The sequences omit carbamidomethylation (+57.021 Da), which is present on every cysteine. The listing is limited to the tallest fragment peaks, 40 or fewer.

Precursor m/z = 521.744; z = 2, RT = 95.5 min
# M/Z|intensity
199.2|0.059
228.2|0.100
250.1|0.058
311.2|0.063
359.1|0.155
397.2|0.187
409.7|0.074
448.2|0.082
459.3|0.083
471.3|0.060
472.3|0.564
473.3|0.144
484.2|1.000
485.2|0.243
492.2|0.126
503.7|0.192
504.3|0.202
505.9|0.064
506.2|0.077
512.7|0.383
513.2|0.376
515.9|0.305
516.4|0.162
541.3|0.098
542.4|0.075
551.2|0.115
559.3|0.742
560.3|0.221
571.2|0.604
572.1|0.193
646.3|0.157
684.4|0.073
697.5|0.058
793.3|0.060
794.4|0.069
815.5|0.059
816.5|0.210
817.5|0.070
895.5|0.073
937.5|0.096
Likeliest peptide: LNMLSSFGSS
Probability: 0.99
Close rivals: n/a
PTMs: none | Calculated mass: 1041.4801 Da | Backbone bonds with an ion: 7 of 9 | Protein: Endoplasmic reticulum resident protein 29 (AB1Y20_015816, A0AB34JZJ9) | Residues: 235-244 | Measured neutral mass: 1041.473 Da | Order taken from the database: L1-N2, G8-S9
Peaks accounted for:
mz,ion
228.2,b2
250.1,y3
359.1,b3
397.2,y4
472.3,b4
473.3,b4 M+1
484.2,y5
485.2,y5 M+1
512.7,prec-H2O^2
541.3,b5-H2O
559.3,b5
560.3,b5 M+1
571.2,y6
572.1,y6 M+1
646.3,b6
684.4,y7
793.3,b7
815.5,y8
937.5,b9

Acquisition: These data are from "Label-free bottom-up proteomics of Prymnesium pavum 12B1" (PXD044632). Sample from Prymnesium parvum. Recorded for this sample: strain: 12B1; material: lyophilized cell pellet; extract: tryptic peptides (urea/SDS lysate). The proteins had been digested by trypsin. Acquisition details: instrument Orbitrap Fusion, fragmentation CID. Fragment masses are of low resolution, good to about 0.5 m/z.